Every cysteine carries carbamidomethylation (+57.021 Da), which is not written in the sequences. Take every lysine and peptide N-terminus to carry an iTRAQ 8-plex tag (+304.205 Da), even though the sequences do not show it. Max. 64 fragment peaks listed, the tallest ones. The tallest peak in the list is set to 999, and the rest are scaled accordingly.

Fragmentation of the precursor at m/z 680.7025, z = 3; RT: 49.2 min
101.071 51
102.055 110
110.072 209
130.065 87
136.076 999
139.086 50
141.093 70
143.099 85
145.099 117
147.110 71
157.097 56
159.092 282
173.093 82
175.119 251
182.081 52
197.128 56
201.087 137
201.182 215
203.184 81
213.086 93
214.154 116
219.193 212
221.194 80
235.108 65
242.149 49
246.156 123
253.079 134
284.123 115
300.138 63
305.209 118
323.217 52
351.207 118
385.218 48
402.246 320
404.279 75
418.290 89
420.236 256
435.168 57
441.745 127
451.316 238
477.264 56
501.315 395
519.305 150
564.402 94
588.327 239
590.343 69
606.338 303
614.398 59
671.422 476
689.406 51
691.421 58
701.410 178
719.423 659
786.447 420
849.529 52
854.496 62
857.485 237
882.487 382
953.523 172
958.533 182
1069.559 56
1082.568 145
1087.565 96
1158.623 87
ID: DVSLYAETADGIVGVAR, probability 99%
PTMs: only the fixed ones
Elemental formula: C82[13C]7H146N23[15N]O30
Mass error: +0.7 ppm
Bonds covered: 15 of 16
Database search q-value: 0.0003
Protein: Translocon-associated protein subunit delta (C7M84_000227, A0A3R7PYH8)
Species: Penaeus vannamei
Fragment ions: Imm-E 102.055; Imm-Y 136.076; internal VG 157.097; internal TA 173.093; y1+ 175.119; internal AE 201.087; internal YA 235.108; y2+ 246.156; y4-NH3+ 385.218; y4+ 402.246; b1+ 420.236; y5+ 501.315; b2+ 519.305; b3-H2O+ 588.327; b3+ 606.338; y6+ 614.398; y7+ 671.422; b4-H2O+ 701.410; b4+ 719.423; y8+ 786.447; a5+ 854.496; y9+ 857.485; b5+ 882.487; b6+ 953.523; y10+ 958.533; y11-H2O+ 1069.559; b7+ 1082.568; y11+ 1087.565; y12+ 1158.623

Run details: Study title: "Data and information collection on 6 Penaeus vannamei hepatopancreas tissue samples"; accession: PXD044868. Sample from Penaeus vannamei. Sample conditions: material: hepatopancreas; treatment: white spot syndrome virus infection; time: 12 h post infection. The proteins had been digested by trypsin. Measurements were performed with Q Exactive HF as the instrument.